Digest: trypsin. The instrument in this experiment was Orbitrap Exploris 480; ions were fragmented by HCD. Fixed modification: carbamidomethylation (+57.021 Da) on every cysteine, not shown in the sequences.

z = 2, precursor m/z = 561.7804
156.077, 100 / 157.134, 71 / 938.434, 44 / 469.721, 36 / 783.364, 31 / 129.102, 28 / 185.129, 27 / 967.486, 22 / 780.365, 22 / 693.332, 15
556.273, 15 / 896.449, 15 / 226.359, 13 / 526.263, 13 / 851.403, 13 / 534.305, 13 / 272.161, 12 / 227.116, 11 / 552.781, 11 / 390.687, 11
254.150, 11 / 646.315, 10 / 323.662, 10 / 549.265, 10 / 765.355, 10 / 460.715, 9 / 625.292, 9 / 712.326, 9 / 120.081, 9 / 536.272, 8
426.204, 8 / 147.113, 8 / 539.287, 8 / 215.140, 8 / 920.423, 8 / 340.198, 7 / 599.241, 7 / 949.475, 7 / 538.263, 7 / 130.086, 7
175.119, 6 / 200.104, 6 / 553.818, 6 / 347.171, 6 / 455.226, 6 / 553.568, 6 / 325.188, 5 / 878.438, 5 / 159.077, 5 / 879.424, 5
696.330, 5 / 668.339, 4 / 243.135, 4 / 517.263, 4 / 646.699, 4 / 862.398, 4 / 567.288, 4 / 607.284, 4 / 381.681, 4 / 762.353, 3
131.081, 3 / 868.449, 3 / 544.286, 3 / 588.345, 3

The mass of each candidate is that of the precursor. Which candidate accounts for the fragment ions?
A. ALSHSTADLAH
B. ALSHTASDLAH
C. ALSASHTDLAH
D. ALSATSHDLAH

The peptide is ALSASHTDLAH (C). How many b and y ions match? 15 for A, 15 for B, 21 for C and 17 for D.

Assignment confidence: 99%
What each peak is: internal SA-CO 131.081, y1 156.077, a2 157.134, internal SA 159.077, b2 185.129, y2 227.116, b3-H2O 254.150, b3 272.161, b4-H2O 325.188, y3 340.198, y6++ 347.171, y7-H2O++ 381.681, y7++ 390.687, y8++ 426.204, y4 455.226, y9-H2O++ 460.715, y9++ 469.721, y10++ 526.263, y5-H2O 538.263, parent-H2O++ 552.781, y5 556.273, b6 567.288, b7 668.339, y6 693.332, y7-H2O 762.353, b8-H2O 765.355, y7 780.365, b8 783.364, y8 851.403, a9 868.449, b9-H2O 878.438, b9 896.449, y9-H2O 920.423, y9 938.434, b10-H2O 949.475, b10 967.486